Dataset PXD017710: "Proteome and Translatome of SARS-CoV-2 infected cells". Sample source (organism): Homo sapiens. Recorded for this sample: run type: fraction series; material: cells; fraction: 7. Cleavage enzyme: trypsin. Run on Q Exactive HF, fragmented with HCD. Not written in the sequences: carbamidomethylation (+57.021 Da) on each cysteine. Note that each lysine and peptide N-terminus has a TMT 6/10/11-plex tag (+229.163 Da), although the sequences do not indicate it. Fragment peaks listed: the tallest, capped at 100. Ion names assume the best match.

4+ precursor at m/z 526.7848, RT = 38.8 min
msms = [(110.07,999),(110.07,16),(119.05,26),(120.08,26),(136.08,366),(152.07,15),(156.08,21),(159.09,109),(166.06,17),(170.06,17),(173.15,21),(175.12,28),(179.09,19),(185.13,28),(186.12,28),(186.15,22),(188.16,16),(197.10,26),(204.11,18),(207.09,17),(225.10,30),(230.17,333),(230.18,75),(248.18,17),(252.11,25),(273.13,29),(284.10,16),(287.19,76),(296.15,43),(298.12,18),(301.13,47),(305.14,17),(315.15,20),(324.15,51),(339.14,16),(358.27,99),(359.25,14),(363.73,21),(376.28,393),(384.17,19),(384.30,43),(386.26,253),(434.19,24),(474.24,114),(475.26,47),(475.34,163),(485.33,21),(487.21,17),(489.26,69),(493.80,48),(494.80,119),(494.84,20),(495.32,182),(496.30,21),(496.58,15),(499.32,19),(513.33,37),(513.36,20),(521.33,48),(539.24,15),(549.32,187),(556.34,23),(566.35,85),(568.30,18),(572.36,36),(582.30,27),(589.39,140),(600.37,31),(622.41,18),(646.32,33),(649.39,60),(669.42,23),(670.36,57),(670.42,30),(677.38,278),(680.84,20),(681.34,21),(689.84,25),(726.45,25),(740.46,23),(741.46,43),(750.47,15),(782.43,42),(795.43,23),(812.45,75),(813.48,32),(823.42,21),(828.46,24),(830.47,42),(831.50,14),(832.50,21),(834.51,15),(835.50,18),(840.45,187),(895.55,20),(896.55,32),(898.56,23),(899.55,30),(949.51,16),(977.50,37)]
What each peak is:
y1: 376.28
y2: 475.34
y3: 589.39
y4: 726.45
y4^2: 363.73
y5: 813.48
b1: 287.19
b2: 386.26
b3: 549.32
b4: 677.38
b5: 840.45
b6: 977.50
b6^2: 489.26
b7^2: 582.30
b8^2: 646.32
b9^2: 689.84
y1-17: 359.25
y3-17: 572.36
b5-17: 823.42
b9-18^2: 680.84
a2: 358.27
a3: 521.33
a4: 649.39
a5: 812.45
a6: 949.51
int. SH-28: 197.10
int. SH-18: 207.09
int. SH: 225.10
int. HN: 252.11
int. YH-28: 273.13
int. HW-28: 296.15
int. YH: 301.13
int. WQ: 315.15
int. HW: 324.15
int. SHN: 339.14
int. YHW: 487.21
int. HWQS: 539.24
immonium H: 110.07
immonium Y: 136.08
immonium W: 159.09
tag ion: 230.17
b9-18^2 M+1: 681.34
Peptide matches:
#1 GVYQYHWQSHNVK	very high
Modified residues: only the fixed ones | Formula: C92[13C]8H144N24[15N]2O24 | Theoretical neutral mass: 2103.1056 Da | Matched intensity: 71% | Bond coverage: 12 of 12 | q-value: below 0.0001 | Protein: Unconventional myosin-Ie (MYO1E, Q12965) | Protein positions: 5-17 | Neutral mass: 2103.110 Da | Order taken from the database: none